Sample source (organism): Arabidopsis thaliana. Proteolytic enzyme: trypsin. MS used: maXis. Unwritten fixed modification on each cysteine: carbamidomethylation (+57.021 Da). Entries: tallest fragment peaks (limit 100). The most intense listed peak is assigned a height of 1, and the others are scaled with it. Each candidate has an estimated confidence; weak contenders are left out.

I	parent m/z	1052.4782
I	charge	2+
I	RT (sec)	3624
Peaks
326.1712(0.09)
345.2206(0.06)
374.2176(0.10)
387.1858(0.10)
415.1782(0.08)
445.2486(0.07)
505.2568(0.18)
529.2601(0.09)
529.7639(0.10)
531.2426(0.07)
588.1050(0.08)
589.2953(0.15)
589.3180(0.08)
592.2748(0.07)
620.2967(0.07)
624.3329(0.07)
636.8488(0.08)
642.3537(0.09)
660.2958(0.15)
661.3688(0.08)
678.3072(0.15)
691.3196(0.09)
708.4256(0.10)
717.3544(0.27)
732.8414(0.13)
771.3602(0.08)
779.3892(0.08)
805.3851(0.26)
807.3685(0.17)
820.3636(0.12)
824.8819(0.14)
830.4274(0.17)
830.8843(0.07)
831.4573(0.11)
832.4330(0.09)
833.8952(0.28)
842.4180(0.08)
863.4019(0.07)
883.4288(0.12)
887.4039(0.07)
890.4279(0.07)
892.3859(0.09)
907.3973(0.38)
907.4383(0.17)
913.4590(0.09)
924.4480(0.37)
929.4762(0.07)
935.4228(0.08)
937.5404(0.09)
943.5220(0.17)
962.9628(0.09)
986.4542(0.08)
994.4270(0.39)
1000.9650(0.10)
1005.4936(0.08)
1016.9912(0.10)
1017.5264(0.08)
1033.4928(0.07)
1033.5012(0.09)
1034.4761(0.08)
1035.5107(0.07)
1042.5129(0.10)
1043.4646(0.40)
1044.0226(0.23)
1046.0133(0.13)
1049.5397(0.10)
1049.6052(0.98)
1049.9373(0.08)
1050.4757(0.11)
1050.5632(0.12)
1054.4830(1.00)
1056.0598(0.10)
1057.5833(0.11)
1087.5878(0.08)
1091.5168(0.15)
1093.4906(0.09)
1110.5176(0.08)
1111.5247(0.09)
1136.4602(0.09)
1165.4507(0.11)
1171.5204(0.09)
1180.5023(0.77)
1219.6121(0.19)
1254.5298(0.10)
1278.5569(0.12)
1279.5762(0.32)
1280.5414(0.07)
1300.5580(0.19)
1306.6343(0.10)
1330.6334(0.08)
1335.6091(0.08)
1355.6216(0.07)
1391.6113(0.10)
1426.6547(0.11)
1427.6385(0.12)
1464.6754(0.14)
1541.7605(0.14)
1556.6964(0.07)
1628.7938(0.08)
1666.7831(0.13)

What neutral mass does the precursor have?
The calculation (m/z − 1.00728) × 2 returns 2102.942 Da.

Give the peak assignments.
m/z 345.2206: y3
m/z 505.2568: y4
m/z 691.3196: y6
m/z 820.3636: y7
m/z 907.3973: y8
m/z 994.4270: y9
m/z 1180.5023: y10
m/z 1279.5762: y11
m/z 1426.6547: y12
m/z 863.4019: y15++
m/z 935.4228: y17++
m/z 678.3072: b7
m/z 924.4480: b9
m/z 1110.5176: b10
m/z 660.2958: b7-H2O
m/z 807.3685: b8-H2O
m/z 1043.4646: precursor-H2O++
m/z 387.1858: internal-SGLE
m/z 1111.5247: b10 13C

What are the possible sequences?
SFGSGLEFVWSSEGECAVR (prob. 0.99)

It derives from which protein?
Coatomer subunit beta'-2 (At1g52360, Q9C827), residues 388 to 406 (not unique: other genes encoding it, 6).

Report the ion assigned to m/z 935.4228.
The peak at m/z 935.4228 comes from y17++, that is, the last 17 residues (GSGLEFVWSSEGECAVR), charge 2+.

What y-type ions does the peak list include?
y3, y4, y6, y7, y8, y9, y10, y11, y12, y15 and y17.

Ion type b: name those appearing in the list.
b7, b9 and b10.